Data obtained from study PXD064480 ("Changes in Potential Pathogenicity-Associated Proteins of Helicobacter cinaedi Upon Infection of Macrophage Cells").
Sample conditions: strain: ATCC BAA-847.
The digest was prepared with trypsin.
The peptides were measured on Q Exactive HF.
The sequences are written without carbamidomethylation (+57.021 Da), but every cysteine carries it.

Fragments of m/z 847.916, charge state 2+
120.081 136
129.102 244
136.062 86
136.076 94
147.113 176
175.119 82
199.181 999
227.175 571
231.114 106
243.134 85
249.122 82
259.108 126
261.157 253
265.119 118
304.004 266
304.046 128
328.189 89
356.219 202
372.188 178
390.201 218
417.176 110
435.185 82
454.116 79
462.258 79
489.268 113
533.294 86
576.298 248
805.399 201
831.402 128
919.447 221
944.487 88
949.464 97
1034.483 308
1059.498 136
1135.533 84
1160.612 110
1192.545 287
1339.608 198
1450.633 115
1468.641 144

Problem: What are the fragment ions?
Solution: 147.11 y1 +K; 261.16 y2 +N; 390.20 y3 +E; 489.27 y4 +V; 576.30 y5 +S; 805.40 y7 +TQ; 919.45 y8 +N; 1034.48 y9 +N[+0.9840]; 1135.53 y10 +T; 1192.55 y11 +G; 1339.61 y12 +F; 1468.64 y13 +E; 227.18 b2 +II; 356.22 b3 +E; 129.10 y1-H2O; 372.19 y3-H2O; 1450.63 y13-H2O; 199.18 a2; 243.13 int IE; 435.19 int EFGT; 120.08 imm F

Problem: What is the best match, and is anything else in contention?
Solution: IIEFGTN[+0.9840]NTQSVENK, probability 95%; alternatively IIEFGTNN[+0.9840]TQSVENK, probability 5%

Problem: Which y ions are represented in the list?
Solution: y1, y2, y3, y4, y5, y7, y8, y9, y10, y11, y12 and y13.

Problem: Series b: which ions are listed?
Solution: b2 and b3.